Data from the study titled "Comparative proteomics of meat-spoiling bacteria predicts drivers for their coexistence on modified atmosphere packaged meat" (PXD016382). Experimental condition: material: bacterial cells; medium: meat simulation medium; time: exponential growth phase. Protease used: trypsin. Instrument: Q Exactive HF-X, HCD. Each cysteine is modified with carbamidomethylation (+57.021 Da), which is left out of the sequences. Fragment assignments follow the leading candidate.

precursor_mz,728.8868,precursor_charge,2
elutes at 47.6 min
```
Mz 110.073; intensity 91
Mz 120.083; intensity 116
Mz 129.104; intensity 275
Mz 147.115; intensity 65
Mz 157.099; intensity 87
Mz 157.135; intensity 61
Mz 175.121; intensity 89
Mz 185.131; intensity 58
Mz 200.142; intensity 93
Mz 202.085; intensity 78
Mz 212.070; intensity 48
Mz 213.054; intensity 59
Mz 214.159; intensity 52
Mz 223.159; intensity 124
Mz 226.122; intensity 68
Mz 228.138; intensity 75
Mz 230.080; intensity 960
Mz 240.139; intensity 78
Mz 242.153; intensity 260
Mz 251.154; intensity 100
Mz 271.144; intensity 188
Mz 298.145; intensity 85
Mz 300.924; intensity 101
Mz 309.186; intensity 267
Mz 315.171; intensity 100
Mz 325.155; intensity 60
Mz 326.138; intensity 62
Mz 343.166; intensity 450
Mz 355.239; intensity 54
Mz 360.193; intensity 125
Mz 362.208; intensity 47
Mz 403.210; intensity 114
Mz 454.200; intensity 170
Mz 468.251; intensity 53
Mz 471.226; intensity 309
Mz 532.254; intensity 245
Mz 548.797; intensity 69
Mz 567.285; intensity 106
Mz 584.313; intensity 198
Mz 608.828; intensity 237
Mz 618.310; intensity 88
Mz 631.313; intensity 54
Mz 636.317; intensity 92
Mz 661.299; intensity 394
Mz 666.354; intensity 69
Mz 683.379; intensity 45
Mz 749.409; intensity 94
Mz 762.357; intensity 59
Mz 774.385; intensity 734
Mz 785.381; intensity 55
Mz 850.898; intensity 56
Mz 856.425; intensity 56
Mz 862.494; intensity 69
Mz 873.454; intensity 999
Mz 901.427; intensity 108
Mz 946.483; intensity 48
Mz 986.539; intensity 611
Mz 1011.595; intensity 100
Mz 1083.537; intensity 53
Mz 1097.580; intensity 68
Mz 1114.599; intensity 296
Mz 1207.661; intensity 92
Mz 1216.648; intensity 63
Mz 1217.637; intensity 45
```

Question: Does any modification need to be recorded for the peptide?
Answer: Negative.

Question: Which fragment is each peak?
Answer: {"y1": 175.121, "y3": 403.210, "y4": 532.254, "y5": 661.299, "y6": 774.385, "y7": 873.454, "y8": 986.539, "y9": 1114.599, "b2": 230.080, "b3": 343.166, "b4": 471.226, "b5": 584.313, "b6": 683.379, "y7-17": 856.425, "y9-17": 1097.580, "y9-18(2+)": 548.797, "b2-18": 212.070, "b2-17": 213.054, "b3-18": 325.155, "b3-17": 326.138, "b4-17": 454.200, "b5-17": 567.285, "b6-17": 666.354, "a2": 202.085, "a3": 315.171, "NL-28 internal": 200.142, "LQ-28 internal": 214.159, "NL internal": 228.138, "LQ internal": 242.153, "LQI internal": 355.239}

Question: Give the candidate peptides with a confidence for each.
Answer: DNLQIVLEENNR
Match confidence: 99%

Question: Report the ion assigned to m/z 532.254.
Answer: The peak at m/z 532.254 is assigned to y4, which represents the last 4 residues (ENNR), charge 1+.

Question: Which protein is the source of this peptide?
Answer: Replication initiation control protein YabA (dnaH, A0A1D2L6U8, Brochothrix thermosphacta), residues 29 to 40.

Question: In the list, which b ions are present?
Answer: b2, b3, b4, b5 and b6.